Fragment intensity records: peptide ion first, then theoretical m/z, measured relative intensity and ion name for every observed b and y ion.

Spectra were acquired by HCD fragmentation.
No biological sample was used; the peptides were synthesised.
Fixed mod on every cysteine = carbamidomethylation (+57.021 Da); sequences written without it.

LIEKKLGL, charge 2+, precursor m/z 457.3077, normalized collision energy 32
132.102 : 7.00 (y1)
189.123 : 11.00 (y2)
227.175 : 28.00 (b2)
302.207 : 2.00 (y3)
344.224 : 9.00 (y6++)
356.218 : 3.00 (b3)
391.760 : 2.00 (b7++)
400.766 : 68.02 (y7++)
430.302 : 43.99 (y4)
484.313 : 1.00 (b4)
558.397 : 41.99 (y5)
612.408 : 15.00 (b5)
687.440 : 100.00 (y6)
725.492 : 5.00 (b6)
782.513 : 3.00 (b7)
800.524 : 22.00 (y7)

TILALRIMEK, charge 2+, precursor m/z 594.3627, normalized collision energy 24
215.139 : 66.65 (b2)
487.297 : 66.65 (y8++)
860.502 : 33.33 (y7)
973.586 : 100.00 (y8)

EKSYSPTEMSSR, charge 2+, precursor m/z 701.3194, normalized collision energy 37
175.119 : 14.00 (y1)
258.145 : 14.00 (b2)
262.151 : 5.00 (y2)
345.177 : 20.00 (b3)
349.183 : 7.00 (y3)
404.187 : 4.00 (y7++)
480.223 : 24.00 (y4)
508.240 : 3.00 (b4)
595.272 : 1.00 (b5)
609.266 : 8.00 (y5)
636.798 : 3.00 (y11++)
710.314 : 9.00 (y6)
807.367 : 100.00 (y7)
894.399 : 64.99 (y8)
1057.462 : 37.01 (y9)
1144.494 : 81.98 (y10)